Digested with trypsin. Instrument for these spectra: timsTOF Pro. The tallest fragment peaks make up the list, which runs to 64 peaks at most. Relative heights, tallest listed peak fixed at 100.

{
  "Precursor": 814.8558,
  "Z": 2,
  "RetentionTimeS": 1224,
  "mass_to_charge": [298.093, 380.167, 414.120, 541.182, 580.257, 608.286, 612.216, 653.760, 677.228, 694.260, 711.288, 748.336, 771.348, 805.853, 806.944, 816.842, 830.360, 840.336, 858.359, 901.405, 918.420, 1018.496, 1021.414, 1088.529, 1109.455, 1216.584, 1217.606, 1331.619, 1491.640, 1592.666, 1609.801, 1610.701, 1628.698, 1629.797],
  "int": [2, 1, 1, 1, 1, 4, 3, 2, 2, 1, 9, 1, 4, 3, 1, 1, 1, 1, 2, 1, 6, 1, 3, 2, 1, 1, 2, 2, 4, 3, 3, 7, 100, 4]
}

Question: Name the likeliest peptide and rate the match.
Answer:
1. HC(cam)DQAVFYSSESAK 99%

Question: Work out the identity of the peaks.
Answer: 298.093 b2+ | 541.182 b4+ | 608.286 y6+ | 612.216 b5+ | 653.760 b11-H2O++ | 694.260 b6-NH3+ | 711.288 b6+ | 771.348 y7+ | 805.853 parent-H2O++ | 830.360 a7+ | 840.336 b7-H2O+ | 858.359 b7+ | 901.405 y8-NH3+ | 918.420 y8+ | 1021.414 b8+ | 1088.529 y10+ | 1216.584 y11+ | 1331.619 y12+ | 1491.640 y13+ | 1628.698 parent+

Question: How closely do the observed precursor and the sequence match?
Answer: By calculation the m/z is 814.8541, which means an error of +2.1 ppm.

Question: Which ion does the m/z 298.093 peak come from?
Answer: m/z 298.093 = b2+; the first 2 residues (HC), charge 1+.

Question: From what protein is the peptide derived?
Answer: C1GALT1-specific chaperone 1 (GSONMT00006060001, A0A060WYQ0, Oncorhynchus mykiss), residues 94 to 107 (shared; other genes: 5).